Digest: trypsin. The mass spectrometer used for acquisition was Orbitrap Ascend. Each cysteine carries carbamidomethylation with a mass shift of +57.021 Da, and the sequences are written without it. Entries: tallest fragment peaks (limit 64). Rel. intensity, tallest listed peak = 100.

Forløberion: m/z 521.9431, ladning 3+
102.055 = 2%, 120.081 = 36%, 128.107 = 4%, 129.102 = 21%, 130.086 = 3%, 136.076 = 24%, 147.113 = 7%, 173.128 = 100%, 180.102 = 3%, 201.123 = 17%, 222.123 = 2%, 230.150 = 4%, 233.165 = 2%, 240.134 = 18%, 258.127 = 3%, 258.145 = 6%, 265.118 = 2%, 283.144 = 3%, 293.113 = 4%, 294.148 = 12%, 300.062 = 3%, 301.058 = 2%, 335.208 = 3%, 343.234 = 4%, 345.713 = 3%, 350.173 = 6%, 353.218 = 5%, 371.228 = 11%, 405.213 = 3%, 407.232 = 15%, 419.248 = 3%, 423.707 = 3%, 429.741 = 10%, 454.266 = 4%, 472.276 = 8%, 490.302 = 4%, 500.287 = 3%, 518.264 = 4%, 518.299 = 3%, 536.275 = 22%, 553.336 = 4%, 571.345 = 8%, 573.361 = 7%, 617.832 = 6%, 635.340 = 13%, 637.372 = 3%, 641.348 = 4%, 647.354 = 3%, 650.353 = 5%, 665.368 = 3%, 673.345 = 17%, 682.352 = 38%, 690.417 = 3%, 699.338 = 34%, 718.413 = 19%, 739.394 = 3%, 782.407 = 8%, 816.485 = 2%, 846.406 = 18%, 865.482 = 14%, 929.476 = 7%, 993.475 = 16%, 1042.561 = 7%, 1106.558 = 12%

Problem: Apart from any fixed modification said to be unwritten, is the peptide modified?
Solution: Yes. What should be reported: oxidation on M11.

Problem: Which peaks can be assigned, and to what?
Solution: 147.113: y(1) | 294.148: y(2) | 407.232: y(3) | 536.275: y(4) | 699.338: y(5) | 350.173: y(5)(2+) | 846.406: y(6) | 423.707: y(6)(2+) | 993.475: y(7) | 1106.558: y(8) | 617.832: y(9)(2+) | 682.352: y(10)(2+) | 201.123: b(2) | 571.345: b(5) | 718.413: b(6) | 865.482: b(7) | 129.102: y(1)-18 | 130.086: y(1)-17 | 230.150: y(2)-64 | 343.234: y(3)-64 | 472.276: y(4)-64 | 518.264: y(4)-18 | 635.340: y(5)-64 | 929.476: y(7)-64 | 1042.561: y(8)-64 | 650.353: y(10)-64(2+) | 673.345: y(10)-18(2+) | 553.336: b(5)-18 | 173.128: a(2) | 690.417: a(6) | 782.407: prec(2+) | 240.134: EK-18 internal | 258.145: EK internal | 265.118: YE-28 internal | 293.113: YE internal | 353.218: IEK-18 internal | 371.228: IEK internal | 518.299: EKLF internal | 102.055: imm E | 120.081: imm F | 136.076: imm Y

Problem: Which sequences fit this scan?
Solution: SIEKLFFYEIM(ox)K, 0.99

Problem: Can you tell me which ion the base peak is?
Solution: m/z 173.128 represents a(2), namely the first 2 residues (SI), charge 1+, minus CO.